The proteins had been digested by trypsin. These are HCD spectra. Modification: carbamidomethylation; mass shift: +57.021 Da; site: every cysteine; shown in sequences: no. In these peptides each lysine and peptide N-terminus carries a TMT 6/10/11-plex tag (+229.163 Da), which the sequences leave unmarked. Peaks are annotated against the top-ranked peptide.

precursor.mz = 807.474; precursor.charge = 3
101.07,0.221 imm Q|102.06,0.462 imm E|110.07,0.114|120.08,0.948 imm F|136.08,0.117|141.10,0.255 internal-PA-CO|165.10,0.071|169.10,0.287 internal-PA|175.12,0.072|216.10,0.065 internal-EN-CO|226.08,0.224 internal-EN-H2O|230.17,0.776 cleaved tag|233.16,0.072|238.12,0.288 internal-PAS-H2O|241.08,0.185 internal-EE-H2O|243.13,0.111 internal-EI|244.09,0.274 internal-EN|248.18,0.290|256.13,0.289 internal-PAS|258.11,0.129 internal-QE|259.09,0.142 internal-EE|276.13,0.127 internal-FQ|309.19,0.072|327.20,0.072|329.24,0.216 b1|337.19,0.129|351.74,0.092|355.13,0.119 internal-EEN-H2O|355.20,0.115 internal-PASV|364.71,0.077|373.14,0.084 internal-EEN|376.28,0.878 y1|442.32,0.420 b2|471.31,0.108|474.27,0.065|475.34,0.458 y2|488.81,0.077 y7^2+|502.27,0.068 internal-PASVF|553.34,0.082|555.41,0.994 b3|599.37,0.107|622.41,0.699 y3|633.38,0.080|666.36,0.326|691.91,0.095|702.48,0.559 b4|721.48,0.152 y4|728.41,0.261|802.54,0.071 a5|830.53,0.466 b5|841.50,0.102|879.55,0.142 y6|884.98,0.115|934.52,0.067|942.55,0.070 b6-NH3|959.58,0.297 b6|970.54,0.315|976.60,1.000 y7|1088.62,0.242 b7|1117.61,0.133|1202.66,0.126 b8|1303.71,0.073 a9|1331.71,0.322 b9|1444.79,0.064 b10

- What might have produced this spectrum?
  VLIFQEENEIPASVFVK
Assignment confidence: probable, 90%
Runners-up: none found